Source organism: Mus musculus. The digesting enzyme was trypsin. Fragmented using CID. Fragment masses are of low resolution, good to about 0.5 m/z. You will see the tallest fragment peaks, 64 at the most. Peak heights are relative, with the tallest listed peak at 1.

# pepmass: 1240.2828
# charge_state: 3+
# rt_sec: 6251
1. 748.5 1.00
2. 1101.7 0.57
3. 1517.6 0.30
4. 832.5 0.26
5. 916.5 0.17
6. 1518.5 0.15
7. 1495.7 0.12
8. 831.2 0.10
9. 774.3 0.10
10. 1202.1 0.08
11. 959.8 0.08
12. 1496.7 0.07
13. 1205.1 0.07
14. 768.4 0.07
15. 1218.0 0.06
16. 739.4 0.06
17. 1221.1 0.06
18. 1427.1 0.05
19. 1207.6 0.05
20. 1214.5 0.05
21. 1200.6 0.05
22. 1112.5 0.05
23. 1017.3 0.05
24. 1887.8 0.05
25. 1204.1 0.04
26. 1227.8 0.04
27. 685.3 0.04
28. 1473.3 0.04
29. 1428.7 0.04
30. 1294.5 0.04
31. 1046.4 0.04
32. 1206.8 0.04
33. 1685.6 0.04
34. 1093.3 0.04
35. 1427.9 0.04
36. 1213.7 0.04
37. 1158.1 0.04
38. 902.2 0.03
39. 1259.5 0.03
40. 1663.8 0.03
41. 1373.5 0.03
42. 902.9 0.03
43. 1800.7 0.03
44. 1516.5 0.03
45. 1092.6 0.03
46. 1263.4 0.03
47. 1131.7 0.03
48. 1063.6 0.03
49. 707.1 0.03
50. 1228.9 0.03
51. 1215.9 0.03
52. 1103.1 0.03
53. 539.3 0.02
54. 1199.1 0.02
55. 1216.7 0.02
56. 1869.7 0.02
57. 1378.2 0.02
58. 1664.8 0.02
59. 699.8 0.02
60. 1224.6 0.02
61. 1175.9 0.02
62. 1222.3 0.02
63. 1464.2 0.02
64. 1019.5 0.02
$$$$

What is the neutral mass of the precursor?
Result 3717.827 Da; calc: (m/z − 1.00728) × 3.

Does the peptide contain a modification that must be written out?
Affirmative: a TMT 6/10/11-plex tag on the N-terminus and phosphorylation on T5.

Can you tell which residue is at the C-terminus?
Arginine, written R.

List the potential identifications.
  (tmt)-EQVVT(ph)PPAASDIPADSPAPAPPGPTGSAGPPGPPGPR (0.95)

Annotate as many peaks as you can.
685.3 → b4
699.8 → y16^2
748.5 → y17^2
768.4 → b5-H3PO4
774.3 → y8
831.2 → y9
832.5 → y19^2
916.5 → y21^2
959.8 → y22^2
1019.5 → b18-H2O^2
1046.4 → y12
1063.6 → b20-H3PO4^2
1101.7 → y25^2
1158.1 → y26^2
1200.6 → b22-H2O^2
1294.5 → y29^2
1427.1 → y32^2
1464.2 → b29-H2O^2
1495.7 → y17
1496.7 → y17 isotope
1517.6 → b12 or y33^2
1663.8 → y19
1664.8 → y19 isotope
1685.6 → b14
1800.7 → b15
1869.7 → b16-H2O
1887.8 → b16

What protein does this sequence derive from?
SH3-containing GRB2-like protein 3-interacting protein 1 (Sgip1, Q8VD37), residues 331 to 367.